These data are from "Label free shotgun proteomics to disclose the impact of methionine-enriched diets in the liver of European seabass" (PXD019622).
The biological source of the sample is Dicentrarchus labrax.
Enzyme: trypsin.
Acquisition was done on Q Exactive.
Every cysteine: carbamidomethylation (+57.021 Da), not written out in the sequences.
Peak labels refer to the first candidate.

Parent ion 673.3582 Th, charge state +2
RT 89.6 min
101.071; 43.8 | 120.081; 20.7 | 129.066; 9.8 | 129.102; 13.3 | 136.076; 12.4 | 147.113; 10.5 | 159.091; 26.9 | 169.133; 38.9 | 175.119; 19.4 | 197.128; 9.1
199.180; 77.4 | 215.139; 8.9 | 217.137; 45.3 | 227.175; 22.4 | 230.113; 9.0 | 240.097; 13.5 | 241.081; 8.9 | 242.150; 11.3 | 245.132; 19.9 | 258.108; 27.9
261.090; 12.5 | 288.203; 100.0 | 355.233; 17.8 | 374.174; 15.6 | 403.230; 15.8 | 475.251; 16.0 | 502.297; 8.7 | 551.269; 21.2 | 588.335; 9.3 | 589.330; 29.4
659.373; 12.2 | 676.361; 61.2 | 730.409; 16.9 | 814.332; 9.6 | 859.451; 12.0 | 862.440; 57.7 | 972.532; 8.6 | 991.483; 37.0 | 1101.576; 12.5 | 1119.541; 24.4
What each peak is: 175.119 y1, 288.203 y2, 403.230 y3, 502.297 y4, 589.330 y5, 676.361 y6, 862.440 y7, 991.483 y8, 1119.541 y9, 227.175 b2, 355.233 b3, 551.269 y9-H2O++, 199.180 a2, 230.113 int(QE-CO), 240.097 int(QE-H2O), 242.150 int(IQ), 258.108 int(QE), 101.071 Imm-Q, 159.091 Imm-W
Best candidate: LIQEWSSVDLR (prob. 0.99)
Mods: none
Chemical formula: C60H96N16O19
Theoretical neutral mass: 1344.7038 Da
Error: -1.4 ppm
Explained intensity: 66%
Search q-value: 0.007
Residues the ladder does not order: none